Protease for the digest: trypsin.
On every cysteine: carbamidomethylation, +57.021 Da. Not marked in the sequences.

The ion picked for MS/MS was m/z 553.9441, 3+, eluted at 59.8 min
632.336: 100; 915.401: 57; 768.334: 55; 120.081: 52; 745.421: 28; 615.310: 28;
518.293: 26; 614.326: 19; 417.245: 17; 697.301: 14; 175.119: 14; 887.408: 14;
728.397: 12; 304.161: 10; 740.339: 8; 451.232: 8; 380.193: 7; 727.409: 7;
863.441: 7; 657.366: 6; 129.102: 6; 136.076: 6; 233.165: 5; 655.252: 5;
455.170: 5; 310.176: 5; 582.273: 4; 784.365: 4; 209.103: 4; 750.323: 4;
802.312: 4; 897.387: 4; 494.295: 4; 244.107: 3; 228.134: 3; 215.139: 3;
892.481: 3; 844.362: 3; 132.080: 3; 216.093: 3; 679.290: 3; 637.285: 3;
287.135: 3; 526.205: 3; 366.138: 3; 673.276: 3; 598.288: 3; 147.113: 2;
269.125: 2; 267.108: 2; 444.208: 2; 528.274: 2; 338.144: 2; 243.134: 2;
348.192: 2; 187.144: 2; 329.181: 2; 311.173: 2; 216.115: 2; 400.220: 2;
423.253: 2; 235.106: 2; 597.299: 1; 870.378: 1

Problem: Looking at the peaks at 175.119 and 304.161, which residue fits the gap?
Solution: The gap comes to 129.042. The residue that fits is glutamate (E), residue mass 129.043.

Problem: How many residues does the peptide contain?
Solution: Residues: 14.

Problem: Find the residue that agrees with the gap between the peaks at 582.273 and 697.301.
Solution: gap=115.028; residue=aspartate (D); residue mass=115.027

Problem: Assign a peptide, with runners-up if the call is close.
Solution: LEHAMDAFINTLER
Confidence in the match: almost certain, 99%

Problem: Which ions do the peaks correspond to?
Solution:
* 632.336 = y5
* 915.401 = b8
* 768.334 = b7
* 120.081 = immonium F
* 745.421 = y6
* 615.310 = y5-NH3
* 518.293 = y4
* 614.326 = y5-H2O
* 417.245 = y3
* 697.301 = b6
* 175.119 = y1
* 887.408 = a8
* 728.397 = y6-NH3
* 304.161 = y2
* 740.339 = a7
* 451.232 = b4
* 380.193 = b3
* 727.409 = y6-H2O
* 455.170 = internal-HAMD
* 582.273 = b5
* 209.103 = internal-HA
* 750.323 = b7-H2O
* 897.387 = b8-H2O
* 228.134 = internal-IN
* 215.139 = a2
* 892.481 = y7
* 679.290 = b6-H2O
* 287.135 = y2-NH3
* 267.108 = internal-EH
* 338.144 = internal-EHA
* 243.134 = b2
* 329.181 = internal-INT
* 311.173 = internal-INT-H2O
* 400.220 = y3-NH3

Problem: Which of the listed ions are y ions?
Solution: y1, y2, y3, y4, y5, y6 and y7.

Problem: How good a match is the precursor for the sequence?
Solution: The theoretical m/z is 553.9435, which gives an error of +1.1 ppm.